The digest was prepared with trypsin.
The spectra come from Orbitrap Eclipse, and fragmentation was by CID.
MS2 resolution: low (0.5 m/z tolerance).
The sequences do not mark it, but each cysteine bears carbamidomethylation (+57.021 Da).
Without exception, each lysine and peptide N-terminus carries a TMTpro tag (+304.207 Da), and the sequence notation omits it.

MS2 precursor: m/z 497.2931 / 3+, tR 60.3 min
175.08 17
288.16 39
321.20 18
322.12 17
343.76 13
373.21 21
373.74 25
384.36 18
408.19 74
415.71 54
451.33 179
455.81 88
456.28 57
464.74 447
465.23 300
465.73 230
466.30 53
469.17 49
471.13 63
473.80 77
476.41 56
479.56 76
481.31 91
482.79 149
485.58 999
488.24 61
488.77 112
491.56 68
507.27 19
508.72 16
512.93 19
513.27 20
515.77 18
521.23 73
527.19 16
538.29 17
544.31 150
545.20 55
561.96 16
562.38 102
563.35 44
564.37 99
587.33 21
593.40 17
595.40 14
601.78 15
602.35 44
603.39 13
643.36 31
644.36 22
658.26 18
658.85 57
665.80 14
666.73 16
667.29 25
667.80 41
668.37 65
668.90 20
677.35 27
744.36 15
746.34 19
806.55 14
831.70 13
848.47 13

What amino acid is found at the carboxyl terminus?
Arginine (R).

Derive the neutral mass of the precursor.
M = (m/z − 1.00728) × 3 = 1488.857 Da.

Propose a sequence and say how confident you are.
GLSPSTVQQLR
Confidence: high
Alternatives: -

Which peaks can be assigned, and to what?
464.74  y8²⁺
544.31  y4
562.38  b3
455.81  y8-H2O²⁺
473.80  b7²⁺
545.20  y4 M+1
563.35  b3 M+1
288.16  y2
643.36  y5
373.74  b5²⁺

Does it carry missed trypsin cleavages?
It has none.

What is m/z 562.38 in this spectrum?
m/z 562.38 is identified as b3, representing the first 3 residues (GLS), charge 1+.